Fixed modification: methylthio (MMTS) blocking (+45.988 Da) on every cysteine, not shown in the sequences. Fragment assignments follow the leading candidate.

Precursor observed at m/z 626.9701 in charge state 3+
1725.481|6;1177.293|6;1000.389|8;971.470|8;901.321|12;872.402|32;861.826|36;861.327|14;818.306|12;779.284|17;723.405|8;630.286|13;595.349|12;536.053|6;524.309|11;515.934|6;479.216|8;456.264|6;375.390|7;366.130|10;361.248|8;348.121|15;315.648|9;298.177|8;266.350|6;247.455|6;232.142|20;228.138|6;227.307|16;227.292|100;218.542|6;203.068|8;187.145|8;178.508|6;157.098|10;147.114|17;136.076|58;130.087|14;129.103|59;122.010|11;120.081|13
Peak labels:
ion	m/z
y1-H2O	129.103
y1-NH3	130.087
immonium Y	136.076
y1	147.114
b2	203.068
y5++	298.177
b3-H2O	348.121
y3	361.248
b3	366.130
b4	479.216
y4	524.309
y5	595.349
y6	723.405
y7	872.402
y8	971.470
Peptide: DSYITTLNVCQAYTLK - 99%
Mods: only the fixed ones
Formula: C82H131N19O27S2
Calculated monoisotopic mass: 1877.8903 Da
Intensity explained: 43%
Cleavages seen: 10 of 15
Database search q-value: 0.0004
Precursor neutral mass: 1877.888 Da
Residues whose order the peaks leave open: D1-S2, T5-N8, T14-L15

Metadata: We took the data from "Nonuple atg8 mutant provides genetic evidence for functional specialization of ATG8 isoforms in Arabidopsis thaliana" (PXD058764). The material is from Arabidopsis thaliana. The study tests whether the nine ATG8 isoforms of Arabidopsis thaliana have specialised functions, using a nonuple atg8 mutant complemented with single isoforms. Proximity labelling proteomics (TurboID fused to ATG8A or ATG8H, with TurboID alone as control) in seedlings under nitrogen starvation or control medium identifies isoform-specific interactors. The peptides come from proteins digested with trypsin. Acquisition details: instrument Orbitrap Exploris 480, fragmentation HCD.